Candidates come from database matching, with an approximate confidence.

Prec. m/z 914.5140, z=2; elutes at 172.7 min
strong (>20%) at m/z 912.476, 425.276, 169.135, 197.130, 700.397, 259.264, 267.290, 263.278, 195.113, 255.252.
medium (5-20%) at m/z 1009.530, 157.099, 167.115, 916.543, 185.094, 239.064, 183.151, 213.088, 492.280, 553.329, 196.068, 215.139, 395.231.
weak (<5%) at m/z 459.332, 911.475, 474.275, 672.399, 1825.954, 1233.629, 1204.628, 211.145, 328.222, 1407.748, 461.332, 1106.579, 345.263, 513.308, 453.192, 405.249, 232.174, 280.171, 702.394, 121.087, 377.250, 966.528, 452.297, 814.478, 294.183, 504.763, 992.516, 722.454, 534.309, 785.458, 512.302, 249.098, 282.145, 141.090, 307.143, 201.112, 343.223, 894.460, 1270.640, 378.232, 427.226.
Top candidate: (tmtpro)-FTFPDPPPLSPPVL (prob. 99%)
Molecular formula: C84[13C]7H135N15[15N]2O22
Cleavages seen: 8 of 13
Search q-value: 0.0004
Neutral mass: 1827.013 Da
Cleavage: one end was not made by the enzyme
Residues whose order the peaks leave open: F1-T2, P4-D5, P8-L9, P12-L14
Fragment assignments: 328.222 y3+, 425.276 y4+, 512.302 y5+, 916.543 y9+, 553.329 b2+, 700.397 b3+, 912.476 b5+, 1009.530 b6+, 1106.579 b7+, 894.460 b5-H2O+, 672.399 a3+, 282.145 SPP internal, 294.183 PPV internal, 395.231 PPLS internal, 405.249 PPPL internal, 492.280 PPPLS internal

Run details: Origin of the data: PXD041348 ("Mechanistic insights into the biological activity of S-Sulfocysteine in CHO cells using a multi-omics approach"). The sample was obtained from Cricetulus griseus. The sample: run type: fraction series; strain: CHO-K1 GS; material: cells; extract: tryptic peptides, high pH reversed-phase fraction; fraction: fraction 3. The peptides come from proteins digested with trypsin. The spectra were recorded on timsTOF Pro.